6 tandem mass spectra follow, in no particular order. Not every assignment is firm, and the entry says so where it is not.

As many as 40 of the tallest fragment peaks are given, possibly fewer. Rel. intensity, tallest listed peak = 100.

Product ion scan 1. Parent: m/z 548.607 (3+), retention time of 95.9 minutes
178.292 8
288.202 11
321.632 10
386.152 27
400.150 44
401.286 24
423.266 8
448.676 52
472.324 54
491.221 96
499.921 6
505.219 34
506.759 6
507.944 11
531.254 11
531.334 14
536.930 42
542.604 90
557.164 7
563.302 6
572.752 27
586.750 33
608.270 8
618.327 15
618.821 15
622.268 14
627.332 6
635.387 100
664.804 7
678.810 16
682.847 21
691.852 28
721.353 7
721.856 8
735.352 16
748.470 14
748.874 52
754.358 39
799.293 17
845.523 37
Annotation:
- 288.202: y2
- 401.286: y3
- 472.324: y4
- 635.387: y5
- 748.470: y6
- 845.523: y7
- 423.266: y7^2+
- 506.759: y8^2+
- 563.302: y9^2+
- 627.332: y10^2+
- 691.852: y11^2+
- 748.874: y12^2+
- 799.293: b6
- 618.327: y10-H2O^2+
- 618.821: y10-NH3^2+
- 682.847: y11-H2O^2+
- 542.604: precursor-H2O^3+
- 491.221: internal IE(+37.95)PI
Best candidate: FNEQIEPIYALLR with a calcium ion in place of two protons (+37.947 Da) (unlocalised)
Reliability: 0.90
Precursor neutral mass: 1642.799 Da

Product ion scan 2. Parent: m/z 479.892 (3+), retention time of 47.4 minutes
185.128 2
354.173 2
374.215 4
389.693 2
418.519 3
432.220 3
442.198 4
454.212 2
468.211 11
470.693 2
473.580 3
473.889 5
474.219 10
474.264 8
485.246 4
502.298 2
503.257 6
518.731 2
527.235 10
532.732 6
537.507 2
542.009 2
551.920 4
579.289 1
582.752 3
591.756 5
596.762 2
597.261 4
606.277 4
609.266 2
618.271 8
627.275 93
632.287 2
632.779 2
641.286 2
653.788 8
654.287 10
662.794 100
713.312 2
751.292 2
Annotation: no ion series assigned
Best candidate: no confident match
Precursor neutral mass: 1436.654 Da

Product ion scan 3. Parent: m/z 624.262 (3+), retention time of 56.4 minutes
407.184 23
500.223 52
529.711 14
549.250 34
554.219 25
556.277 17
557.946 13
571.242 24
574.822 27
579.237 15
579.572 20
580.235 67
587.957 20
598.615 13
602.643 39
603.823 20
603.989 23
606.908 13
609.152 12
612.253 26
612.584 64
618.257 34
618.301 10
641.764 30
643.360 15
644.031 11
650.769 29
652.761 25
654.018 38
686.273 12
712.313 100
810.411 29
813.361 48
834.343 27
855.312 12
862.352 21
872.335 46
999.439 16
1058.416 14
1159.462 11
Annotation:
- 549.250: y5
- 712.313: y6
- 813.361: y7
- 407.184: y7^2+
- 999.439: y8
- 500.223: y8^2+
- 650.769: y11^2+
- 571.242: b6
- 686.273: b7
- 872.335: b9
- 1058.416: b10
- 1159.462: b11
- 641.764: y11-H2O^2+
- 834.343: y15-H2O^2+
- 554.219: b6-NH3
- 855.312: b9-NH3
- 618.257: precursor-H2O^3+
- 580.235: internal EWTY
Best candidate: ANDNGVDGEWTYDDATK
Reliability: 0.90
Elemental formula: C78H111N21O33
Calculated mass: 1869.7653 Da
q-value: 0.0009
Protein match: Immunoglobulin G-binding protein G (spg, P06654)
Protein's organism: Streptococcus sp.
Precursor neutral mass: 1869.764 Da
Residues the ladder does not order: A1-V6, G8-E9, D13-K17

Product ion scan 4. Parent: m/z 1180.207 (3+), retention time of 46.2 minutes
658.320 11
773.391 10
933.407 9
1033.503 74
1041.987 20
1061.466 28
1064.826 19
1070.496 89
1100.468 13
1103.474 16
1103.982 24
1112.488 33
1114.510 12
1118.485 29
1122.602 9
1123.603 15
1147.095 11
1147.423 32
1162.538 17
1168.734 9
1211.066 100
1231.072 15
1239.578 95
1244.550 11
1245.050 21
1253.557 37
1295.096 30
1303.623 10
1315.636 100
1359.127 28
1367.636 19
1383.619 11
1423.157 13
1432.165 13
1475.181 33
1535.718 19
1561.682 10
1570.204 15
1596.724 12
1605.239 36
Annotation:
- 773.391: y7
- 1033.503: y9
- 1315.636: y12
- 658.320: y12^2+
- 1535.718: y14
- 1041.987: y19^2+
- 1070.496: y20^2+
- 1162.538: y22^2+
- 1211.066: y23^2+
- 1239.578: y24^2+
- 1367.636: y26^2+
- 1475.181: y28^2+
- 1605.239: y30^2+
- 933.407: b9
- 1061.466: b10
- 1118.485: b11
- 1112.488: b22^2+
- 1253.557: b25^2+
- 1383.619: b27^2+
- 1570.204: b31^2+
- 1231.072: y24-NH3^2+
- 1295.096: y25-NH3^2+
- 1359.127: y26-NH3^2+
- 1423.157: y27-NH3^2+
- 1596.724: y30-NH3^2+
- 1100.468: b11-H2O
- 1103.474: b22-H2O^2+
- 1103.982: b22-NH3^2+
- 1244.550: b25-H2O^2+
- 1245.050: b25-NH3^2+
- 1561.682: b31-NH3^2+
Best candidate: GGTNPYSQQQGPPSGPQQGHGYPGQPYGSQTPQR
Reliability: 0.90
Elemental formula: C151H220N48O52
Calculated mass: 3537.6046 Da
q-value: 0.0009
Protein match: AT-rich interactive domain-containing protein 1A (Arid1a, A2BH40)
Protein's organism: Mus musculus
Precursor neutral mass: 3537.599 Da
Residues the ladder does not order: G1-N4, P5-Y6, S7-Q8, P13-S14, P16-H20, G21-Y22, P23-Q25, P26-Y27, G28-T31, P32-R34

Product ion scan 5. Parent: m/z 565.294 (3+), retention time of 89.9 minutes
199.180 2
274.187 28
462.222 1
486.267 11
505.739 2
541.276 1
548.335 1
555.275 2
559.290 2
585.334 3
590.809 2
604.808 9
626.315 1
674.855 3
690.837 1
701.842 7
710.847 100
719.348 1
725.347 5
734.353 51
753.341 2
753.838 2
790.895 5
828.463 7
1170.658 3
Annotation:
- 274.187: y2
- 486.267: y4
- 585.334: y5
- 626.315: y11^2+
- 690.837: y12^2+
- 734.353: y13^2+
- 790.895: y14^2+
- 725.347: y13-H2O^2+
- 199.180: a2
- 559.290: precursor-H2O^3+
Best candidate: LISEILSESVVPDVR with a calcium ion in place of two protons (+37.947 Da) (unlocalised)
Reliability: 0.90
Protein match: SWI/SNF-related matrix-associated actin-dependent regulator of chromatin subfamily E member 1 (Smarce1, O54941)
Protein's organism: Mus musculus
Precursor neutral mass: 1692.860 Da

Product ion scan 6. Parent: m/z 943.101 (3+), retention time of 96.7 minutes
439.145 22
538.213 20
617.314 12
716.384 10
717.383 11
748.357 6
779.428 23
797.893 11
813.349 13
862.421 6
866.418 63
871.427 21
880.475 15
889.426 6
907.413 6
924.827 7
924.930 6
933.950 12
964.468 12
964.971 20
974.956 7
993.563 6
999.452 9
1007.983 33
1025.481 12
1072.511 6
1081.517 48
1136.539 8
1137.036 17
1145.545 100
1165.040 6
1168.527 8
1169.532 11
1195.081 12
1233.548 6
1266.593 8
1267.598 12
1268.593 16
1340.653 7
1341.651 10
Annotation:
- 748.357: y13^2+
- 797.893: y14^2+
- 871.427: y15^2+
- 964.468: y16^2+
- 1007.983: y17^2+
- 1081.517: y18^2+
- 1145.545: y19^2+
- 1195.081: y20^2+
- 439.145: b4
- 538.213: b5
- 862.421: y15-H2O^2+
- 1072.511: y18-H2O^2+
- 1136.539: y19-H2O^2+
- 1137.036: y19-NH3^2+
- 964.971: y16^2+ 13C
Best candidate: D(-18.01)DPEVQFSWFVDDVEVHTAQTQPR
Reliability: 0.15
Not ruled out: DD(-18.01)PEVQFSWFVDDVEVHTAQTQPR [0.15]; DDPE(-18.01)VQFSWFVDDVEVHTAQTQPR [0.10]; other [0.60]
Precursor neutral mass: 2826.281 Da

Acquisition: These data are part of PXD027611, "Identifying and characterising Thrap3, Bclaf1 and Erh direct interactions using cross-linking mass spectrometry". The sample derives from Mus musculus. Sample conditions: strain: mouse embryonic stem cells; material: nuclear extract; treatment: DSSO cross-linking; extract: anti-ARID1A immunoprecipitation, high-pH reversed-phase fractionated. Protease for the digest: trypsin. Instrument: Orbitrap Fusion Lumos (fragmentation by CID).